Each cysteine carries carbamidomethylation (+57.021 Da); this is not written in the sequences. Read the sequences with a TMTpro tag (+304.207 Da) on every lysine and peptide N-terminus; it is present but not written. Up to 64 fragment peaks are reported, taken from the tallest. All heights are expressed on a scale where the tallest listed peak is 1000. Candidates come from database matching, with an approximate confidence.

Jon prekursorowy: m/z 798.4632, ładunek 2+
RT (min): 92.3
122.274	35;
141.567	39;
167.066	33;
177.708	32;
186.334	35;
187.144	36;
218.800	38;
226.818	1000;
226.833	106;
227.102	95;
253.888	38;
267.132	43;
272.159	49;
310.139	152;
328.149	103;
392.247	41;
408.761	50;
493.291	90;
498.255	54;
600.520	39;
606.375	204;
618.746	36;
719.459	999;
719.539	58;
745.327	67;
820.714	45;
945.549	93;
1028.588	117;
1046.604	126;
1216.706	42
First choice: STILPETIGLTF (confident, 99%)
Mods: only the fixed ones
Theoretical neutral mass: 1594.9143 Da
Bond coverage: 8 of 11
Neutral mass: 1594.912 Da
Termini: one end was not made by the enzyme
Order not shown by the fragments: P5-E6, I8-G9, T11-F12
Annotated peaks:
122.274	35 "none";
141.567	39 "none";
167.066	33 "none";
177.708	32 "none";
186.334	35 "none";
187.144	36 "none";
218.800	38 "none";
226.818	1000 "none";
226.833	106 "none";
227.102	95 "internal PE";
253.888	38 "none";
267.132	43 "y2";
272.159	49 "internal TIG";
310.139	152 "internal PET-H2O";
328.149	103 "internal PET";
392.247	41 "b1";
408.761	50 "none";
493.291	90 "b2";
498.255	54 "internal PETIG";
600.520	39 "none";
606.375	204 "b3";
618.746	36 "none";
719.459	999 "b4";
719.539	58 "none";
745.327	67 "none";
820.714	45 "none";
945.549	93 "b6";
1028.588	117 "b7-H2O";
1046.604	126 "b7";
1216.706	42 "b9"

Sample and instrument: The digesting enzyme was trypsin. Source instrument: Orbitrap Fusion Lumos.